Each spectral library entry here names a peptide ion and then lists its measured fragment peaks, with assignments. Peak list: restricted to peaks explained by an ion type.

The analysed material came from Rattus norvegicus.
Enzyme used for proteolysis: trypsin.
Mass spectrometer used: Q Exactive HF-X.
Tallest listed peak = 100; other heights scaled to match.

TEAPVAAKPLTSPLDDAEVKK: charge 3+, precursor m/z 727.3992
(200.140,10) [AK internal]
(203.100,56) [a2]
(231.100,100) [b2]
(275.210,9) [y2]
(374.280,9) [y3]
(467.300,14) [PVAAK internal]
(507.780,19) [y9^2]
(574.360,8) [y5]
(627.020,11) [y18^3]
(627.360,15) [y18^3 13C]
(689.390,11) [y6]
(706.880,8) [y13^2]
(804.410,15) [y7]
(841.970,16) [y16^2]
(917.490,8) [y8]
(940.030,15) [y18^2]
(1014.550,25) [y9]
(1101.580,11) [y10]
(1202.620,9) [y11]
(1412.760,50) [y13]
Confidence in the match: 0.99